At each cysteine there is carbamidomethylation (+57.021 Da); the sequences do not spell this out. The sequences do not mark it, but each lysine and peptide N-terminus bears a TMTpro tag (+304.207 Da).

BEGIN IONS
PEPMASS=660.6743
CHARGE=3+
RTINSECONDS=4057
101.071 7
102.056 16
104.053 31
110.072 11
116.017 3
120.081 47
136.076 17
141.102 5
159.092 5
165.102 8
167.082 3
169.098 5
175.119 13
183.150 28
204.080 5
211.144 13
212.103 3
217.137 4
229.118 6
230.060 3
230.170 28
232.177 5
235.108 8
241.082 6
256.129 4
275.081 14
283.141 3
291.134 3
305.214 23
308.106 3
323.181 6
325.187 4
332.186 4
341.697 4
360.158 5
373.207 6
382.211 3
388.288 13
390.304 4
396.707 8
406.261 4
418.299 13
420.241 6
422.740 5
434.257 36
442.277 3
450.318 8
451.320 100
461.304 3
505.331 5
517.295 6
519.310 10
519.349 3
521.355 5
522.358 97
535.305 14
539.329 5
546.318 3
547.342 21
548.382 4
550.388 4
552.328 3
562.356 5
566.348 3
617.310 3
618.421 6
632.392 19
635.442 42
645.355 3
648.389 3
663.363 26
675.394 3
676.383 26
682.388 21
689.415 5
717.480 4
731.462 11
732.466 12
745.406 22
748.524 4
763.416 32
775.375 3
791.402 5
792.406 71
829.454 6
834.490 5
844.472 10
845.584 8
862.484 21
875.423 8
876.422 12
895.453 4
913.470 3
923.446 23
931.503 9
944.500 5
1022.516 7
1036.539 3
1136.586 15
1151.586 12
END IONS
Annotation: 451.32 y1; 522.36 y2; 792.41 b4; 120.08 imm. F; 434.26 b1; 104.05 imm. M; 663.36 b3; 923.45 b5; 305.21 intact tag; 682.39 y3; 102.06 imm. E; 535.31 b2; 101.07 imm. Q; 829.45 y4; 517.30 b2-H2O; 229.12 int(LD); 505.33 y2-NH3; 360.16 int(MLD); 341.70 y3++; 895.45 a5; 406.26 a1; 1036.54 b6; 775.38 b4-NH3; 308.11 int(FC); 645.36 b3-H2O
Interpretation: ETQEMLDFCAK
ID confidence: 99%
Modifications: only the fixed ones
Elemental formula: C73[13C]14H140N16[15N]4O27S2
Theoretical neutral mass: 1978.9989 Da
Mass error: +1.1 ppm
Bond coverage: 10 of 10
Organism: Arabidopsis thaliana
Measured neutral mass: 1979.001 Da
Residues whose order the peaks leave open: none

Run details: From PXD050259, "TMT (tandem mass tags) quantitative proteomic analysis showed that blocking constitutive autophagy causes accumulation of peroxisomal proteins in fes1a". This sample is of Arabidopsis thaliana origin. Conditions of this sample: material: seedlings; medium: MS solid medium. The sample was digested using trypsin. MS/MS on Q Exactive HF, fragmentation by HCD.